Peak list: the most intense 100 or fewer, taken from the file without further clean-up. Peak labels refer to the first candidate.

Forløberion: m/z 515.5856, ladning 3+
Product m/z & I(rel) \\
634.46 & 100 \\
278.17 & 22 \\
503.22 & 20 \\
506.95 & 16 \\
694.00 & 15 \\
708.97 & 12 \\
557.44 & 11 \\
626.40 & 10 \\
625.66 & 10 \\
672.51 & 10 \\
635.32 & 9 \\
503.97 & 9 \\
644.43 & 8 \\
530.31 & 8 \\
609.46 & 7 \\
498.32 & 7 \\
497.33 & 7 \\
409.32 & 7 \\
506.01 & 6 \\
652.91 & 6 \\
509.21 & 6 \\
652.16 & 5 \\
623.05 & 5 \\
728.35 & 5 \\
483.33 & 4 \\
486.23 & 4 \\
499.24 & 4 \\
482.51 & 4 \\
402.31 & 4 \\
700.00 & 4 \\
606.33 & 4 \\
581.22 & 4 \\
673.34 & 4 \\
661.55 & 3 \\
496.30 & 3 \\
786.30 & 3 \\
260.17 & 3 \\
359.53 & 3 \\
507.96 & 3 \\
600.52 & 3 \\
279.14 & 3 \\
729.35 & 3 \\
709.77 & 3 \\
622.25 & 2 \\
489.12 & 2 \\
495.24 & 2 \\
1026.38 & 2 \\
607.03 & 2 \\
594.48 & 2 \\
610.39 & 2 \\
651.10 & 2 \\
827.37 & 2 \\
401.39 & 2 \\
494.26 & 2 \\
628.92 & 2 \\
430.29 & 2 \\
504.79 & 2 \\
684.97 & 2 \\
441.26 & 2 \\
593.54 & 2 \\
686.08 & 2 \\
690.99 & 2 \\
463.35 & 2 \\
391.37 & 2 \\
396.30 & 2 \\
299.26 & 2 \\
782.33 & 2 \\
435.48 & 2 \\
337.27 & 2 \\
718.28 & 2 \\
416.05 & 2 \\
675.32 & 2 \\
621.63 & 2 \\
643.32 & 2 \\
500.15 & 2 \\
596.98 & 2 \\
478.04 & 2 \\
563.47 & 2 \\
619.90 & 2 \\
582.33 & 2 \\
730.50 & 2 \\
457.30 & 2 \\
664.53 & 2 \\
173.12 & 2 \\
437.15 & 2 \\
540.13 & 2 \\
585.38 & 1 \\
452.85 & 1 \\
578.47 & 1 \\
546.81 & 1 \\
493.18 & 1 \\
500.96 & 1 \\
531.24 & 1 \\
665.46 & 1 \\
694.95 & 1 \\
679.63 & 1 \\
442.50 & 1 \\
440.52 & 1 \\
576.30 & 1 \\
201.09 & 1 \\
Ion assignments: 278.17 is y(2) | 581.22 is y(5) | 409.32 is y(7) 2+ | 530.31 is y(9) 2+ | 708.97 is y(12) 2+ | 486.23 is b(4) | 728.35 is b(6) | 634.46 is b(11) 2+ | 260.17 is y(2)-H2O | 625.66 is b(11)-H2O 2+ or b(11)-NH3 2+ | 582.33 is y(5) iso1 | 729.35 is b(6) iso1
Candidate sequences:
1. KIEDLEVHGMDMK: confident
Elemental formula: C65H109N17O22S2
Precursor error: -1.6 ppm
Cleavages seen: 5 of 12
Neutral mass: 1543.735 Da
Residues whose order the peaks leave open: I2-D4, L5-E6, V7-H8, G9-D11, M12-K13

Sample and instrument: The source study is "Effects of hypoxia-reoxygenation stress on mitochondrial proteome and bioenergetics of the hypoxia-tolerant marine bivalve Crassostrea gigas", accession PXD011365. Sampled organism(s): Magallana gigas. Conditions of this sample: material: gill mitochondria; extract: phosphoprotein-enriched mitochondrial proteins. Digestion enzyme: trypsin. Fragment m/z values are accurate only to about 0.5.